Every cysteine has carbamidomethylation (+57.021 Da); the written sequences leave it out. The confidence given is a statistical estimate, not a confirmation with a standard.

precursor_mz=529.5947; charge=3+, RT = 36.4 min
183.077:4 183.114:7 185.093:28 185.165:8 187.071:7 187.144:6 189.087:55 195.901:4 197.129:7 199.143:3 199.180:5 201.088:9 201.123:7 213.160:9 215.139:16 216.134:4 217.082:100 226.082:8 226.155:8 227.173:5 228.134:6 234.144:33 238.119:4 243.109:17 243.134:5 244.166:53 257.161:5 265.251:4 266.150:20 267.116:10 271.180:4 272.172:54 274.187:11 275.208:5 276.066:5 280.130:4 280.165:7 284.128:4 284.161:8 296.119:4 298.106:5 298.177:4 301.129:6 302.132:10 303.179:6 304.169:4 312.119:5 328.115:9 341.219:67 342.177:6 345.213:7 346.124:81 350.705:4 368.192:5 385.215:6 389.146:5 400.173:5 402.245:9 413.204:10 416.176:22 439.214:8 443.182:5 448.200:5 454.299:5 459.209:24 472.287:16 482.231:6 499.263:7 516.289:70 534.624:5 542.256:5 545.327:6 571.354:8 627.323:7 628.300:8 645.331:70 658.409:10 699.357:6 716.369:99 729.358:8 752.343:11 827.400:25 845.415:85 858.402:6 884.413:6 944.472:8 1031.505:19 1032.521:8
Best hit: SEELPSVEAENQVR (0.99)
Share of listed intensity explained: 60% | Backbone bonds with an ion: 11 of 13 | Measured neutral mass: 1585.762 Da
Marked peaks: 217.08 b2; 716.37 y6; 845.42 y7; 346.12 b3; 645.33 y5; 516.29 y4; 189.09 a2; 185.09 int(PS); 827.40 y7-H2O; 459.21 b4; 266.15 int(PSV-H2O); 1031.51 y9; 243.11 int(NQ); 215.14 int(EL-CO); 274.19 y2; 413.20 int(PSVE); 402.25 y3; 328.12 b3-H2O; 201.09 int(EA); 944.47 y8; 628.30 y5-NH3; 284.16 int(PSV); 499.26 y4-NH3; 280.17 int(LPS-H2O); 627.32 y5-H2O; 342.18 int(NQV); 385.22 y3-NH3; 228.13 int(QV); 257.16 y2-NH3; 243.13 int(EL); 183.08 int(EA-H2O); 298.18 int(LPS)

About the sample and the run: Source organism: Leishmania mexicana MHOM/GT/2001/U1103. Conditions of this sample: strain: MHOM/GT/2001/U1103 Cas9 T7; material: flagellar skeletons (axonemes) of promastigotes; genotype: parental (Cas9 T7); extract: detergent- and salt-insoluble flagellar skeleton fraction. Enzyme: trypsin. Instrument used: Q Exactive. Fragmentation used: HCD.